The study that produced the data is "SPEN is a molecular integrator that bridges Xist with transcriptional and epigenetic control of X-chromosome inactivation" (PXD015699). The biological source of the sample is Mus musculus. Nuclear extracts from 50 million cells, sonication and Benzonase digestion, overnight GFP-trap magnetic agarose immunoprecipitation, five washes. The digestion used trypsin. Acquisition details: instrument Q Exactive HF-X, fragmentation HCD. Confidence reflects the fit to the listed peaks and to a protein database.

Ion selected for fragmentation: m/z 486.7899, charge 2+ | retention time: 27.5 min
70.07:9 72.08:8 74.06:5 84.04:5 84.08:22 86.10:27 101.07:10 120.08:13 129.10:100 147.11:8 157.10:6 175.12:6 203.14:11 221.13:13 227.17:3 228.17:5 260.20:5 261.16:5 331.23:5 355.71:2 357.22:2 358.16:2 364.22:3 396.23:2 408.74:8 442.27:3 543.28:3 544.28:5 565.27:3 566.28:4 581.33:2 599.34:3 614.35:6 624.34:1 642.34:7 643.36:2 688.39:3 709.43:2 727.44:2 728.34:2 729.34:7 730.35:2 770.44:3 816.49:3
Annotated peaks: a(2) 129.10, L/I immonium 86.10, K-NH3 immonium 84.08, y(2) 203.14, V immonium 72.08, y(7)++ 408.74, b(6) 642.34, b(2) 157.10, a(6) 614.35, E-H2O immonium 84.04, y(3) 331.23, VK internal 228.17, b(8)++ 442.27, y(6) 688.39, b(5) 543.28, y(7) 816.49, b(7) 770.44, EEV internal 358.16, b(4)-H2O 396.23, b(6)-H2O 624.34
Proposed peptides:
1. GVKEEVKLA [99%]
Chemical formula: C43H77N11O14
Monoisotopic mass: 971.5651 Da
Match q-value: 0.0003
From protein: Histone deacetylase 1 (Hdac1, O09106)
Organism: Mus musculus
Precursor neutral mass: 971.565 Da
Order taken from the database: G1-V2